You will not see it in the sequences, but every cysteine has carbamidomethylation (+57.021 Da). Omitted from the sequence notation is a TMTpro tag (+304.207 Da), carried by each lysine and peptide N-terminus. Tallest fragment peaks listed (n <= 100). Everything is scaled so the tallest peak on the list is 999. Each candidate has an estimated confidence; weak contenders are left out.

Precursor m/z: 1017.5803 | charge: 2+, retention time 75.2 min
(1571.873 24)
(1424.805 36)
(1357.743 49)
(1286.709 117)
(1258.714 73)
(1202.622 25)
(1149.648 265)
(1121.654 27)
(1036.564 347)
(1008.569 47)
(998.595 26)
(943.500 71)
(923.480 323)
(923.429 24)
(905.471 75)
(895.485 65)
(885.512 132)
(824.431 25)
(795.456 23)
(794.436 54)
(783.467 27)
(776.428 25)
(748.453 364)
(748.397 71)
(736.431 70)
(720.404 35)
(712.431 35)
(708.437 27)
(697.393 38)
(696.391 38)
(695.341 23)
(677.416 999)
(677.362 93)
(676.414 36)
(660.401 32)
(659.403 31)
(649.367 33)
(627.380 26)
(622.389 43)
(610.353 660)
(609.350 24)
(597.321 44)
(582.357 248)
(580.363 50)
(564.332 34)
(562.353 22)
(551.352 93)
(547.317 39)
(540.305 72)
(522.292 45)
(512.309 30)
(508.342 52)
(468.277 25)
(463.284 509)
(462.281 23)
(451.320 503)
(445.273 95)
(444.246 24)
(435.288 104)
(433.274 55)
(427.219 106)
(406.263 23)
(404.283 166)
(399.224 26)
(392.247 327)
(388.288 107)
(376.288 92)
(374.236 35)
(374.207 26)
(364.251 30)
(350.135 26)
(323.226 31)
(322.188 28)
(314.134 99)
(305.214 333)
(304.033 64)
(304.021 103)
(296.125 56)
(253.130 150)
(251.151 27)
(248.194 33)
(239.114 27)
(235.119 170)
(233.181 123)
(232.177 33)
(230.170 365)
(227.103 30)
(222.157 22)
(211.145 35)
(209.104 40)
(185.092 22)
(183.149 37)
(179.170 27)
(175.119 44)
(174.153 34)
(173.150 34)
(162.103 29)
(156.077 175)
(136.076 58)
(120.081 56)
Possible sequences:
1. SAFPSELLHAPEK 0.99
Modifications: only the fixed ones; Formula: C81[13C]14H150N18[15N]4O26; Calculated monoisotopic mass: 2033.1443 Da; Mass error: +0.9 ppm; Explained intensity: 67%; Bonds covered: 11 of 12; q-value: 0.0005; From protein: Epoxide hydrolase 1 (Ephx1, P07687); Protein positions: 399-411; Species: Rattus norvegicus; Observed mass: 2033.146 Da
Matched peaks: 451.320 [y(1)] | 580.363 [y(2)] | 677.416 [y(3)] | 748.453 [y(4)] | 885.512 [y(5)] | 998.595 [y(6)] | 1424.805 [y(10)] | 1571.873 [y(11)] | 392.247 [b(1)] | 463.284 [b(2)] | 610.353 [b(3)] | 794.436 [b(5)] | 923.480 [b(6)] | 1036.564 [b(7)] | 1149.648 [b(8)] | 1286.709 [b(9)] | 1357.743 [b(10)] | 562.353 [y(2)-H2O] | 659.403 [y(3)-H2O] | 445.273 [b(2)-H2O] | 776.428 [b(5)-H2O] | 905.471 [b(6)-H2O] | 364.251 [a(1)] | 435.288 [a(2)] | 582.357 [a(3)] | 895.485 [a(6)] | 1121.654 [a(8)] | 1258.714 [a(9)] | 1008.569 [p-H2O++] | 185.092 [internal PS] | 209.104 [internal HA] | 227.103 [internal PE] | 251.151 [internal LH] | 296.125 [internal PSE-H2O] | 314.134 [internal PSE] | 322.188 [internal LHA] | 427.219 [internal PSEL] | 540.305 [internal PSELL] | 677.362 [internal PSELLH] | 120.081 [imm(F)] | 305.214 [tag ion]

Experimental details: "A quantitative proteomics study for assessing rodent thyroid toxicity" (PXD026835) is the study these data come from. Origin (species): Rattus norvegicus. Sample details: strain: Wistar (RjHan:WI), male; material: liver; fraction: 1. Protease for the digest: trypsin. These are HCD spectra acquired on Q Exactive HF.